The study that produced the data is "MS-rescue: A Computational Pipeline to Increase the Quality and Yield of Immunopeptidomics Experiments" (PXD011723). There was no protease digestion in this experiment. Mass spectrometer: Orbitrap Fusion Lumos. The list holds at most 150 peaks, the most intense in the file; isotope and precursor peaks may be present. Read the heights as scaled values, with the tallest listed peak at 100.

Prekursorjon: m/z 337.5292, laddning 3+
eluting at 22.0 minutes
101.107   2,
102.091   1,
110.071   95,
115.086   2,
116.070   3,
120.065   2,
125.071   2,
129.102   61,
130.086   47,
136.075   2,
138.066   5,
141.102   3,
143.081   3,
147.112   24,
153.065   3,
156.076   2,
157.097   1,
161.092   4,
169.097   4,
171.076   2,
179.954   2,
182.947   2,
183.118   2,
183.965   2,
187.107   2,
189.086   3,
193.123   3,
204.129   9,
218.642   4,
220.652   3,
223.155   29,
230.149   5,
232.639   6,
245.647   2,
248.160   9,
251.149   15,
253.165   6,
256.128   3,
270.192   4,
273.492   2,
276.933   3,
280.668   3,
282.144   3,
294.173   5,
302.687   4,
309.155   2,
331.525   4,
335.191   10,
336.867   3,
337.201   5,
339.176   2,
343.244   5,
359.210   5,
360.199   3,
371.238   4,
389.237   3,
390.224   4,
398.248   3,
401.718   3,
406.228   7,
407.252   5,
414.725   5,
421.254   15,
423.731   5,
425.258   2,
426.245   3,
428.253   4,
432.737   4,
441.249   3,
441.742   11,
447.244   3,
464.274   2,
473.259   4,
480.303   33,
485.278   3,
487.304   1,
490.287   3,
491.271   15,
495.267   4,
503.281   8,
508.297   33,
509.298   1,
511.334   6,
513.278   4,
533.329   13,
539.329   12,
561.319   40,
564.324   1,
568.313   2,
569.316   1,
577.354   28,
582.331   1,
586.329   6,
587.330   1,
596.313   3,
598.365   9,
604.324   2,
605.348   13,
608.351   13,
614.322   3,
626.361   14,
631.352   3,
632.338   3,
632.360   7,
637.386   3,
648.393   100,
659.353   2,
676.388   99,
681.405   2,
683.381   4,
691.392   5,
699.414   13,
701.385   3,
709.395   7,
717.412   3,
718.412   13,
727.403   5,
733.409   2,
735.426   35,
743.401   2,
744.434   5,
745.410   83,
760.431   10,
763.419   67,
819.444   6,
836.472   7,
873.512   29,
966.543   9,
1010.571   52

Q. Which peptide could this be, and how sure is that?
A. HIRTPASTK
P(correct): 0.99

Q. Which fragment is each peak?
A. 147.11 -> y_1 +K | 248.16 -> y_2 +T | 335.19 -> y_3 +S | 406.23 -> y_4 +A | 503.28 -> y_5 +P | 604.32 -> y_6 +T | 760.43 -> y_7 +R | 873.51 -> y_8 +I | 251.15 -> b_2 +HI | 407.25 -> b_3 +R | 204.13 -> b_3²⁺ | 508.30 -> b_4 +T | 605.35 -> b_5 +P | 676.39 -> b_6 +A | 763.42 -> b_7 +S | 432.74 -> b_8²⁺ +T | 129.10 -> y_1-H2O | 130.09 -> y_1-NH3 | 230.15 -> y_2-H2O | 116.07 -> y_2-NH3²⁺ | 743.40 -> y_7-NH3 | 428.25 -> y_8-H2O²⁺ | 389.24 -> b_3-H2O | 390.22 -> b_3-NH3 | 490.29 -> b_4-H2O | 491.27 -> b_4-NH3 | 245.65 -> b_4-H2O²⁺ | 294.17 -> b_5-H2O²⁺ | 745.41 -> b_7-H2O | 423.73 -> b_8-H2O²⁺ | 223.16 -> a_2 | 480.30 -> a_4 | 577.35 -> a_5 | 648.39 -> a_6 | 735.43 -> a_7 | 331.53 -> precursor-H2O³⁺ | 1010.57 -> precursor | 141.10 -> int(PA-CO) | 161.09 -> int(ST-CO) | 169.10 -> int(PA) | 171.08 -> int(ST-H2O) | 189.09 -> int(ST) | 256.13 -> int(PAS) | 270.19 -> int(IR) | 371.24 -> int(IRT) | 426.25 -> int(RTPA) | 101.11 -> immonium K | 110.07 -> immonium H | 509.30 -> b_4 13C

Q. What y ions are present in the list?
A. y1, y2, y3, y4, y5, y6, y7 and y8.

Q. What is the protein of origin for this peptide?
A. Ankyrin repeat and KH domain-containing protein 1 (ANKHD1, Q8IWZ3), residues 1778 to 1786.

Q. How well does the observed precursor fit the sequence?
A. With a calculated m/z of 337.5296, the error comes to -1.1 ppm.